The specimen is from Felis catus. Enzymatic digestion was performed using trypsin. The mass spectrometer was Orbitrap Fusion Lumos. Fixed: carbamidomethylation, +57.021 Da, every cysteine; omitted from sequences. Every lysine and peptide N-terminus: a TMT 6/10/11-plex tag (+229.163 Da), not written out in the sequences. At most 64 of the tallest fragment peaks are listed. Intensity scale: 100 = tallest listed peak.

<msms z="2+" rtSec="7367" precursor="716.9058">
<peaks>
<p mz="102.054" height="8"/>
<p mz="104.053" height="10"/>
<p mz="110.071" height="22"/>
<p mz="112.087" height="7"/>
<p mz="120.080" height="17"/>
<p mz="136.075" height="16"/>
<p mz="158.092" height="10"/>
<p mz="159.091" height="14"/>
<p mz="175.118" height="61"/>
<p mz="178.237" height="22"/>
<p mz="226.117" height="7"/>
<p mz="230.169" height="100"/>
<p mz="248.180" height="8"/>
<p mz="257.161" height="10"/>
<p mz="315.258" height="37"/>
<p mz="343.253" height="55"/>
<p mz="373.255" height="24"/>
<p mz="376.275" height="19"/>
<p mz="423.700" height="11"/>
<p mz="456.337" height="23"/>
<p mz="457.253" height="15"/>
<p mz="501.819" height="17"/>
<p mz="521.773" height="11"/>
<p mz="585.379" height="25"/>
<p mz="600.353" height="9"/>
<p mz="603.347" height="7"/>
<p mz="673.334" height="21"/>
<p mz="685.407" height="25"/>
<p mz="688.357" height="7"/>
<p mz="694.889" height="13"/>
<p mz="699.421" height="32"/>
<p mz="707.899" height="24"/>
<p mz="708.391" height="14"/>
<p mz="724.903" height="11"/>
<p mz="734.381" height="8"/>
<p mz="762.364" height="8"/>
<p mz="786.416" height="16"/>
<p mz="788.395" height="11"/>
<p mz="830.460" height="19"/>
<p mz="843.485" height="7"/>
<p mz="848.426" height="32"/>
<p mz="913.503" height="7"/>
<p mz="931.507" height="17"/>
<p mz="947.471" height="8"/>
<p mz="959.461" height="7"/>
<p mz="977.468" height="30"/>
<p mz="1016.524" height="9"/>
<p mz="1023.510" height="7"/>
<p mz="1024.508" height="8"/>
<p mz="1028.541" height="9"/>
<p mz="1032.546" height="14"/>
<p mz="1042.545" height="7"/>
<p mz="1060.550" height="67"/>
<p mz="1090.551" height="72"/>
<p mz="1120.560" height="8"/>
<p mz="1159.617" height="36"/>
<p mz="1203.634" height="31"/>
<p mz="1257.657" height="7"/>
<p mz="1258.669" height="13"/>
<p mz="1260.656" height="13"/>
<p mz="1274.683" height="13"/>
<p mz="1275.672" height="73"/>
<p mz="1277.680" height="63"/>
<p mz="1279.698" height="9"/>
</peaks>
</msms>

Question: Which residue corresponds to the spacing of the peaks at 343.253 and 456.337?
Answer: The spacing of 113.084 matches leucine or isoleucine (L/I), whose residue mass is 113.084.

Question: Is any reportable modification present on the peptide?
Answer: No reportable modification.

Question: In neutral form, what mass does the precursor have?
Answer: M = (m/z − 1.00728) × 2 = 1431.797 Da.

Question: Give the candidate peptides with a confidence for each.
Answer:
1. LLENMTEVVR, probability 99%

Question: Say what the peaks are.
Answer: 175.118 y1 | 373.255 y3 | 603.347 y5 | 734.381 y6 | 848.426 y7 | 977.468 y8 | 1090.551 y9 | 343.253 b1 | 456.337 b2 | 585.379 b3 | 699.421 b4 | 830.460 b5 | 931.507 b6 | 1060.550 b7 | 1159.617 b8 | 158.092 y1-NH3 | 257.161 y2-NH3 | 959.461 y8-H2O | 913.503 b6-H2O | 1042.545 b7-H2O | 315.258 a1 | 707.899 precursor-H2O++ | 708.391 precursor-NH3++ | 102.054 Imm-E | 104.053 Imm-M | 112.087 Imm-R-NH3 | 230.169 intact tag

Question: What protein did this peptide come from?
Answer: Pyridoxal-dependent decarboxylase domain-containing protein 1 (PDXDC1, A0ABI7Y0Y9), residues 632 to 641.